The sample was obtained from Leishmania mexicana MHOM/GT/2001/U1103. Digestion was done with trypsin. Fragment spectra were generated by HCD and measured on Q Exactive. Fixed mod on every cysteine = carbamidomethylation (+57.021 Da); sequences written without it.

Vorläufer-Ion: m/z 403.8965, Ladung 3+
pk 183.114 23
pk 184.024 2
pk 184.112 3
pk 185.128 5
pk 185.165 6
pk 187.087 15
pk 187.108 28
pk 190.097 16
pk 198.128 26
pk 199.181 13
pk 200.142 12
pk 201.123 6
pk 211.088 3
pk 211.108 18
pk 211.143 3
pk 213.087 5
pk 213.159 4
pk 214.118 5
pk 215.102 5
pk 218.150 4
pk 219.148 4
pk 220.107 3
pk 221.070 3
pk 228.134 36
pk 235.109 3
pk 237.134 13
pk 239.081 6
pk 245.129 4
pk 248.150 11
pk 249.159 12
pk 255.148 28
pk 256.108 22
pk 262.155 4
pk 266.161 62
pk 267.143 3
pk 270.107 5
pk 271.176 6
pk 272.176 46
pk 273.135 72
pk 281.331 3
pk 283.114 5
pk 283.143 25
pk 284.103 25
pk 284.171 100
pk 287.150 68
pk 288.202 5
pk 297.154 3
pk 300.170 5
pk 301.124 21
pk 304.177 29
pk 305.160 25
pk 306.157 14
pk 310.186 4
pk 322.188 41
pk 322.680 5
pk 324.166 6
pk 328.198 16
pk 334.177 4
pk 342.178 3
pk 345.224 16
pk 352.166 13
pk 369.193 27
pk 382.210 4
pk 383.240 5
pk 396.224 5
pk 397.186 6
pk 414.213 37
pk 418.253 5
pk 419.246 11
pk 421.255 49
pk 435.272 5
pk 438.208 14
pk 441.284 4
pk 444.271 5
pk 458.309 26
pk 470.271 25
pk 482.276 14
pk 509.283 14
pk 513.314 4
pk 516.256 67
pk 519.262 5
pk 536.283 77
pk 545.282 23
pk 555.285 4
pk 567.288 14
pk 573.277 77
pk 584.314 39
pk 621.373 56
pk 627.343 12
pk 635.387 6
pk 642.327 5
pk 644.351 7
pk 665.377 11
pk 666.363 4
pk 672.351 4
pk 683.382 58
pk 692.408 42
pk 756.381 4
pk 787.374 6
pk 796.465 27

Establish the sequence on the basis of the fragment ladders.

With m/z 403.8965 and charge 3+, the precursor has a neutral mass of 1208.668 Da.

Series: y; read from: C-terminus; start: water plus a proton (19.018):
y2 284.171: +265.153 = a gap that may be H + K (this step gives no order)
y3 383.240: +99.069 = V
y4 470.271: +87.031 = S
y5 584.314: +114.043 = N
y6 683.382: +99.068 = V
y7 796.465: +113.083 = L/I
Interval from the last y ion to the full peptide (MH+): 413.21 = unidentified residues

Starting from a proton (1.007), the b series reads from the N-terminus:
b2 228.134: +227.127 = a gap that may be A + R, or L/I + N, or Q + V (this step gives no order)
b3 414.213: +186.079 = W

Result: <227.127>WLVNSV<265.153>, incomplete where a mass is shown. L stands for leucine or isoleucine, which have the same mass.

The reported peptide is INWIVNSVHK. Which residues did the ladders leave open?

227.127 = IN (calculated 227.127)
265.153 = HK (calculated 265.154)
Calculated mass 1208.667 Da; observed 1208.668 Da.

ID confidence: almost certain, 99%
What each peak is: 284.17 (y2), 383.24 (y3), 470.27 (y4), 584.31 (y5), 683.38 (y6), 796.47 (y7), 228.13 (b2), 414.21 (b3), 266.16 (y2-H2O), 267.14 (y2-NH3), 567.29 (y5-NH3), 665.38 (y6-H2O), 211.11 (b2-NH3), 397.19 (b3-NH3), 509.28 (b4-H2O), 200.14 (a2), 306.16 (internal SVH-H2O), 324.17 (internal SVH), 438.21 (internal NSVH)
Probable co-eluting peptide: FRPDGVDVFR (3+), giving 304.18 (b2), 322.19 (y2), 421.26 (y3), 516.26 (b4), 536.28 (y4), 573.28 (b5), 787.37 (b7)